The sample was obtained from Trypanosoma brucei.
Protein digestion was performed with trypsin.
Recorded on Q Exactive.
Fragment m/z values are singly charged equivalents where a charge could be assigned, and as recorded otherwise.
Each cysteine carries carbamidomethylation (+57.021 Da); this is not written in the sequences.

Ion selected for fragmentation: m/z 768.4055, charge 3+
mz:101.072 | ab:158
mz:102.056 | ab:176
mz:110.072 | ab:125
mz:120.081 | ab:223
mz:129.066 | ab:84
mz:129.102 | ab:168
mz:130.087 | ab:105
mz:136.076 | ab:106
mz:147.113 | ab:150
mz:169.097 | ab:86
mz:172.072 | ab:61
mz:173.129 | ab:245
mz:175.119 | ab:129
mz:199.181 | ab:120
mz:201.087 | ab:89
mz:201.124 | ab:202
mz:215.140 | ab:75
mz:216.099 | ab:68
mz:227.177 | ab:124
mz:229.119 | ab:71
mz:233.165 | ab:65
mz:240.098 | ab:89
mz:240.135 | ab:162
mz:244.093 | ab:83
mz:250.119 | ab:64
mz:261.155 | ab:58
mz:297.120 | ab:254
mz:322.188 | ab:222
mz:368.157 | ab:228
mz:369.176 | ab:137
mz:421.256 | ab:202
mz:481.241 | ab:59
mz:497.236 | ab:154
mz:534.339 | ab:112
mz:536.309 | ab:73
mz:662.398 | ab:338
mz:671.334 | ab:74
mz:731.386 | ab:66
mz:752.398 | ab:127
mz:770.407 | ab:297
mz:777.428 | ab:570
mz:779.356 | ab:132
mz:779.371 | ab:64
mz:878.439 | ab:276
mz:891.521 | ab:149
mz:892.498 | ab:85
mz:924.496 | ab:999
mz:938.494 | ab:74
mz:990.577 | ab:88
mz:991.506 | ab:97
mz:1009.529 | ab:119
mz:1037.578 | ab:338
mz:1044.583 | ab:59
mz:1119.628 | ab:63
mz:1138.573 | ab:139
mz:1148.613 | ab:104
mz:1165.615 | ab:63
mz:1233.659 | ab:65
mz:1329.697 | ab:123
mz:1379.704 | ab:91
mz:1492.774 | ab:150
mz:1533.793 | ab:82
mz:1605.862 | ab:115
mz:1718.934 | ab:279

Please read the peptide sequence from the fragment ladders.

Precursor neutral mass is 2302.195 Da (m/z 768.4055, charge state 3+).

Series: y; read from: C-terminus; start: water plus a proton (19.018):
y1 175.119: +156.101 = R
y2 322.188: +147.069 = F
y3 421.256: +99.068 = V
y4 534.339: +113.083 = L/I
y5 662.398: +128.059 = Q
y6 777.428: +115.030 = D
y7 924.496: +147.068 = F
y8 1037.578: +113.082 = L/I
y? 1533.793: +496.215 = a gap of unknown composition
From the end of the y ladder to the whole peptide (MH+): 769.41 = a gap of unknown composition

Take a proton (1.007) as the start and read the b series from the N-terminus:
b? 671.334: +670.327 = a gap of unknown composition
b? 770.407: +99.073 = V
b? 938.494: +168.087 = a gap that may be A + P (this step gives no order)
b? 1009.529: +71.035 = A
b? 1138.573: +129.044 = E
b? 1379.704: +241.131 = a gap that may be L/I + Q (this step gives no order)

The complement of y 1037.578 lies 128.06 from b 1138.573: Q

Combined: [670.327 Da]V[168.087 Da]AEQLFDQLVFR. These steps give only the mass of each gap. Mass does not tell L from I, so L stands for either.

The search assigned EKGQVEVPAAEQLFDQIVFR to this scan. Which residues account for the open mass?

EKGQVE weighs 670.329, for the gap of 670.327.
PA weighs 168.090, for the gap of 168.087.
Total: 2302.196 Da calculated, 2302.195 Da from the precursor.

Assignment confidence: very strong
What each peak is:
* 101.072 = imm Q
* 102.056 = a1+
* 120.081 = imm F
* 169.097 = internal-PA
* 175.119 = y1+
* 201.087 = internal-AE
* 201.124 = internal-VE-CO
* 216.099 = internal-DQ-CO
* 229.119 = internal-VE
* 240.135 = b2-H2O+
* 244.093 = internal-DQ
* 322.188 = y2+
* 369.176 = internal-PAAE
* 421.256 = y3+
* 497.236 = internal-PAAEQ
* 534.339 = y4+
* 662.398 = y5+
* 671.334 = b6+
* 752.398 = b7-H2O+
* 770.407 = b7+
* 777.428 = y6+
* 924.496 = y7+
* 938.494 = b9+
* 991.506 = b18++
* 1009.529 = b10+
* 1037.578 = y8+
* 1138.573 = b11+
* 1148.613 = y9-NH3+
* 1379.704 = b13+
* 1533.793 = y13+